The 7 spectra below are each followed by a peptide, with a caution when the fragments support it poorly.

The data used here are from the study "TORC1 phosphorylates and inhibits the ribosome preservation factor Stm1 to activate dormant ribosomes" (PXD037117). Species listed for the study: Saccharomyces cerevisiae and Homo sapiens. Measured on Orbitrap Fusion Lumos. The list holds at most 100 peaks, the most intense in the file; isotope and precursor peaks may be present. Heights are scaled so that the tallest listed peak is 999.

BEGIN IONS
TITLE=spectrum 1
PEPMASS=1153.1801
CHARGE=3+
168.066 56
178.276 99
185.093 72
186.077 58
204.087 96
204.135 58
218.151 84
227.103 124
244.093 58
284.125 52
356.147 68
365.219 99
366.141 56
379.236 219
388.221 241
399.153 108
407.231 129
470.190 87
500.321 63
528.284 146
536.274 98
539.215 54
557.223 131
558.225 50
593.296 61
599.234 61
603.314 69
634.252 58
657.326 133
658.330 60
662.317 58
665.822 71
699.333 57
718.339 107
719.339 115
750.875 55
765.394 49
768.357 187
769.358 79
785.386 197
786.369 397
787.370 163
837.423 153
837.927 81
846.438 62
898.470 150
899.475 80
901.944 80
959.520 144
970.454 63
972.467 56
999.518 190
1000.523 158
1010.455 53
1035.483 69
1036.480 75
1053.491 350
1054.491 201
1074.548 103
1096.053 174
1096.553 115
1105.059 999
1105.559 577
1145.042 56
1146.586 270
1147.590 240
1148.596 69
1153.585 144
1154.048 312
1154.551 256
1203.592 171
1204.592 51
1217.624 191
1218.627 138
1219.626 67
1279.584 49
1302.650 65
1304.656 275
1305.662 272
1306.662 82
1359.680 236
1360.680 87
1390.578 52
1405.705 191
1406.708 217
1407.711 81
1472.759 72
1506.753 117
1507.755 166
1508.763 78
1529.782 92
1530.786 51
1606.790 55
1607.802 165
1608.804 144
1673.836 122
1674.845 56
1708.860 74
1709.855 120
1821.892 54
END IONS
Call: KTPEGDASPST(+79.97)PEENETTTTSAFTIQEYFAK
Est. probability: 0.90
Fragment matches: y2 (218.151); y3 (365.219); y4 (528.284); y5 (657.326); y6 (785.386); y7 (898.470); y8 (999.518); y9 (1146.586); y10 (1217.624); y11 (1304.656); y12 (1405.705); y13 (1506.753); y14 (1607.802); y15 (1708.860); b7 (699.333); b8 (786.369); b10 (970.454); y20-H2O^2+ (1145.042); b8-H2O (768.357); b11-H3PO4 (1053.491); b13-H3PO4 (1279.584); int. GDA (244.093); int. PEG (284.125); int. PEE (356.147); int. PEGD (399.153); int. PEEN (470.190); int. PEGDAS (557.223); int. PEENE (599.234); int. PEGDAS iso1 (558.225); y5 iso1 (658.330); b8-H2O iso1 (769.358); b8 iso1 (787.370); y7 iso1 (899.475); y8 iso1 (1000.523); b11-H3PO4 iso1 (1054.491); y9 iso1 (1147.590); y9 iso2 (1148.596); y10 iso1 (1218.627); y10 iso2 (1219.626); y11 iso1 (1305.662); y11 iso2 (1306.662); y12 iso1 (1406.708); y12 iso2 (1407.711); y13 iso1 (1507.755); y13 iso2 (1508.763); y14 iso1 (1608.804); y15 iso1 (1709.855)

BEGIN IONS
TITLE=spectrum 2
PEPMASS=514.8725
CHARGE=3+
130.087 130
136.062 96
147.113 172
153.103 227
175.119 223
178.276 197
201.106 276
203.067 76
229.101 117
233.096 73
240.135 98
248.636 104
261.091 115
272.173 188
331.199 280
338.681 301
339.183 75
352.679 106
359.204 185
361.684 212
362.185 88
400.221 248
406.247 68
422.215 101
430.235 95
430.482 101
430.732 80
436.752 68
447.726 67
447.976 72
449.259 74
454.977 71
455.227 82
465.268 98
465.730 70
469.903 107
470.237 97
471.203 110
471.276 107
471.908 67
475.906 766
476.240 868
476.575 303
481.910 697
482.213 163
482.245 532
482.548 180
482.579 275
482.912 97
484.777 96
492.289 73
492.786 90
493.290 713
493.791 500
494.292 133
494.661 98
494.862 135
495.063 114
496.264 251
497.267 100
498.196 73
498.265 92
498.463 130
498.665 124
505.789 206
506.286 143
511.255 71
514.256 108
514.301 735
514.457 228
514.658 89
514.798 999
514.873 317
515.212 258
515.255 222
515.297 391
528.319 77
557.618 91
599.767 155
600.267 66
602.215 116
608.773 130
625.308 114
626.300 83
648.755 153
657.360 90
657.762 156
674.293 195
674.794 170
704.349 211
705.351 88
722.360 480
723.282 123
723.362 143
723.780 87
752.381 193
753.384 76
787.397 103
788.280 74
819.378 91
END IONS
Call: PMEEDGEEKS(+79.97)PSK
Est. probability: 0.95
Also possible: PMEEDGEEKSPS(+79.97)K, 0.05
The site of the modification is ambiguous.
Fragment matches (first sequence): y1 (147.113); y3 (331.199); y4 (498.196); y8^2+ (471.203); y11^2+ (657.762); y12^2+ (723.282); b2 (229.101); b5 (602.215); b7 (788.280); y1-NH3 (130.087); y4-H3PO4 (400.221); y5-H3PO4 (528.319); y6-H3PO4 (657.360); y8-H3PO4^2+ (422.215); y11-H3PO4^2+ (608.773); y11-H2O^2+ (648.755); y12-H3PO4^2+ (674.293); a2 (201.106); parent-H3PO4^3+ (482.213); parent^3+ (514.873); parent-H3PO4^3+ iso1 (482.548); parent^3+ iso1 (515.212); y12-H3PO4^2+ iso1 (674.794); y12^2+ iso1 (723.780)

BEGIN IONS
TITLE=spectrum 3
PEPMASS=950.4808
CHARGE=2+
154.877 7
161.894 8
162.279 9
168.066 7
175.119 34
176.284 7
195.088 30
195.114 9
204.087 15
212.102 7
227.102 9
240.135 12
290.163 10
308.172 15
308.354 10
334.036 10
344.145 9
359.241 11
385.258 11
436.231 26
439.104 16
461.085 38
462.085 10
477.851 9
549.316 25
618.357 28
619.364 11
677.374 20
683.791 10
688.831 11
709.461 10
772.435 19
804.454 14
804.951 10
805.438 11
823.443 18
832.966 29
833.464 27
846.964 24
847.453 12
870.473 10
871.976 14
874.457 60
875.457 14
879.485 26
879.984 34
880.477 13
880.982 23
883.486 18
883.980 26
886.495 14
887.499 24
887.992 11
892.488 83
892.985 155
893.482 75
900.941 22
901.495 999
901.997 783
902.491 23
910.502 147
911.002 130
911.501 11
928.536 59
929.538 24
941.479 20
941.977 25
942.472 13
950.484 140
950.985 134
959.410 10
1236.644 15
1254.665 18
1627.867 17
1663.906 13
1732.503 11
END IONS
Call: HGLQLGAQS(+79.97)PGRGTTLAR
Est. probability: 0.98
Fragment matches: y1 (175.119); y3 (359.241); y6 (618.357); y9 (928.536); b2 (195.088); b3 (308.172); b4 (436.231); b5 (549.316); b7 (677.374); b8 (805.438); y16-H3PO4^2+ (804.454); y17-H3PO4^2+ (832.966); b3-H2O (290.163); b9-H3PO4 (874.457); b17-H3PO4 (1627.867); parent-H3PO4^2+ (901.495); parent-H2O^2+ (941.479); parent^2+ (950.484); y6 iso1 (619.364); y16-H3PO4^2+ iso1 (804.951); y17-H3PO4^2+ iso1 (833.464); b9-H3PO4 iso1 (875.457); parent-H3PO4^2+ iso1 (901.997); parent-H3PO4^2+ iso2 (902.491); y9 iso1 (929.538); parent-H2O^2+ iso1 (941.977); parent-H2O^2+ iso2 (942.472); parent^2+ iso1 (950.985)

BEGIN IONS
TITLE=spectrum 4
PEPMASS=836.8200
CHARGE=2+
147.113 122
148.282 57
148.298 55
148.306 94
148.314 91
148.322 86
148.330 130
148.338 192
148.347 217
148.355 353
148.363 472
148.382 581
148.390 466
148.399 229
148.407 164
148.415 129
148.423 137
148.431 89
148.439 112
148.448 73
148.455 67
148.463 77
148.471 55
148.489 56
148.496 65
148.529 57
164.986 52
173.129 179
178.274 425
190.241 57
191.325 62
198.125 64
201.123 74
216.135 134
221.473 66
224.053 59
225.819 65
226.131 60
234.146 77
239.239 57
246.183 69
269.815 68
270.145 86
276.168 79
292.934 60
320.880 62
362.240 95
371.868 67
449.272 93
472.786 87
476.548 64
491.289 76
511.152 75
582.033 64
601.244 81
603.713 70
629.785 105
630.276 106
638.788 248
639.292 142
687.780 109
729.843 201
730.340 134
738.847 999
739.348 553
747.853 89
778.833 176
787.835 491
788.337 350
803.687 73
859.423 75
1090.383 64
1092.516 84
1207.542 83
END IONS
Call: no reliable match

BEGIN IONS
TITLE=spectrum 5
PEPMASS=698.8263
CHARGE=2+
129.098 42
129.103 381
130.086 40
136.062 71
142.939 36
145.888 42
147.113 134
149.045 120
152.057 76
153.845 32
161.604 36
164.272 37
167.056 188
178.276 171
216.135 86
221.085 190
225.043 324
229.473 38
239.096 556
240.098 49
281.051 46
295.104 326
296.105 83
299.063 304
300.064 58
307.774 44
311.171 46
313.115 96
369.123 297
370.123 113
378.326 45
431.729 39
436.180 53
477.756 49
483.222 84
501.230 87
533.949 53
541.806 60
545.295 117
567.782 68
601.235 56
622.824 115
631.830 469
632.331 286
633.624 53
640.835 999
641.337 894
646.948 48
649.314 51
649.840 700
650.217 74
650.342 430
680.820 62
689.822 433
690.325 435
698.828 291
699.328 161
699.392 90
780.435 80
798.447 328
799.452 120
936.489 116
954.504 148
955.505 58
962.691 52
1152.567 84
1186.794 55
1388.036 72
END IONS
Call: no reliable match

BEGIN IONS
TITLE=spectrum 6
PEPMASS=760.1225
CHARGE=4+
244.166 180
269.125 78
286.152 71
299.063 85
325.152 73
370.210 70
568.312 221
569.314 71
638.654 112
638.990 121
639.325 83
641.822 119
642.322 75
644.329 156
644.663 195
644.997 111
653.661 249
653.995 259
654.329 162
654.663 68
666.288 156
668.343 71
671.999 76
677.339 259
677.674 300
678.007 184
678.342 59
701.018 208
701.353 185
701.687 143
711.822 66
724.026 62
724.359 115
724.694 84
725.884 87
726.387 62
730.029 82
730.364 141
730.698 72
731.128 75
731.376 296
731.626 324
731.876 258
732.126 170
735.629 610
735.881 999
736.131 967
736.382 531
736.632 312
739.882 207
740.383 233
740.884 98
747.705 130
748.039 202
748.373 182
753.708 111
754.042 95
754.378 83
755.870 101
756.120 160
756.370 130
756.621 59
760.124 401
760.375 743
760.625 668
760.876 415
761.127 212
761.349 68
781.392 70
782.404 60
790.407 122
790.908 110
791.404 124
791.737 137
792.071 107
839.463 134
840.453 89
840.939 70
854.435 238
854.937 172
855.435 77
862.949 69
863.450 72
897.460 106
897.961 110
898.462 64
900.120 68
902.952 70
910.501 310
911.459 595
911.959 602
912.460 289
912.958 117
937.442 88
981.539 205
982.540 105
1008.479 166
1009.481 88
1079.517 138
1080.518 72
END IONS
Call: ERPC(+57.02)VRPGVSGSPVTQNHAASALPTGS(+79.97)PK
Est. probability: 0.90
Also possible: ERPC(+57.02)VRPGVSGSPVTQNHAASALPT(+79.97)GSPK, 0.05
The site of the modification is ambiguous.
Fragment matches (first sequence): y2 (244.166); y6 (666.288); y9 (937.442); y10 (1008.479); y11 (1079.517); b2 (286.152); b12^2+ (641.822); b14^2+ (739.882); b15^2+ (790.407); b16^2+ (854.435); b17^2+ (911.459); b18^3+ (653.661); b19^3+ (677.339); b20^3+ (701.018); b21^3+ (730.029); b22^3+ (753.708); b23^3+ (791.404); y4-H3PO4 (370.210); y6-H3PO4 (568.312); y9-H3PO4 (839.463); y10-H3PO4 (910.501); y11-H3PO4 (981.539); b2-NH3 (269.125); b14-NH3^2+ (731.376); b17-NH3^2+ (902.952); parent-H3PO4^4+ (735.629); parent-NH3^4+ (755.870); parent^4+ (760.124); y6-H3PO4 iso1 (569.314); b12^2+ iso1 (642.322); b18^3+ iso1 (653.995); b18^3+ iso2 (654.329); b18^3+ iso3 (654.663); b19^3+ iso1 (677.674); b19^3+ iso2 (678.007); b19^3+ iso3 (678.342); b20^3+ iso1 (701.353); b20^3+ iso2 (701.687); b21^3+ iso1 (730.364); b21^3+ iso2 (730.698); b14-NH3^2+ iso1 (731.876); parent-H3PO4^4+ iso1 (735.881); parent-H3PO4^4+ iso2 (736.131); parent-H3PO4^4+ iso3 (736.382); b14^2+ iso1 (740.383); b14^2+ iso2 (740.884); b22^3+ iso1 (754.042); b22^3+ iso2 (754.378); parent-NH3^4+ iso1 (756.120); parent-NH3^4+ iso2 (756.370); parent-NH3^4+ iso3 (756.621); parent^4+ iso1 (760.375); parent^4+ iso2 (760.625); parent^4+ iso3 (760.876); b15^2+ iso1 (790.908); b23^3+ iso1 (791.737); b23^3+ iso2 (792.071); y9-H3PO4 iso1 (840.453); b16^2+ iso1 (854.937); b16^2+ iso2 (855.435); b17^2+ iso1 (911.959); b17^2+ iso2 (912.460); b17^2+ iso3 (912.958); y11-H3PO4 iso1 (982.540); y10 iso1 (1009.481); y11 iso1 (1080.518)

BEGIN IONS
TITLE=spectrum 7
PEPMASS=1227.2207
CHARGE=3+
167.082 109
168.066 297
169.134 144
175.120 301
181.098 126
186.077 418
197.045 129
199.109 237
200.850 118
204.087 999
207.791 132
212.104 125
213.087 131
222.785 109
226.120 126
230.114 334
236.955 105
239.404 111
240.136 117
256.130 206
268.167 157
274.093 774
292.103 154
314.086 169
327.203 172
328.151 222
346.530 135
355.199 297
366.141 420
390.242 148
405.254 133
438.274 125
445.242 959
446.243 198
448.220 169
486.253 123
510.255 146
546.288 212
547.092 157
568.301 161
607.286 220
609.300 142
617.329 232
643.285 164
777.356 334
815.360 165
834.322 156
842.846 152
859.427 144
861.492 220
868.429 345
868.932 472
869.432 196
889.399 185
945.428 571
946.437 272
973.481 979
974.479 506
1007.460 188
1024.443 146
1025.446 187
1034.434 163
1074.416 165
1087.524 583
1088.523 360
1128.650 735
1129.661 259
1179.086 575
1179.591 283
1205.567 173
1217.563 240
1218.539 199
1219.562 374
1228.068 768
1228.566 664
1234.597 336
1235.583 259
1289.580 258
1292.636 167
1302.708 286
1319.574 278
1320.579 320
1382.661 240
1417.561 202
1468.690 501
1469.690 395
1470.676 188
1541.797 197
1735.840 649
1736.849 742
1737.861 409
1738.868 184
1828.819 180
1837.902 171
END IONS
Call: not identified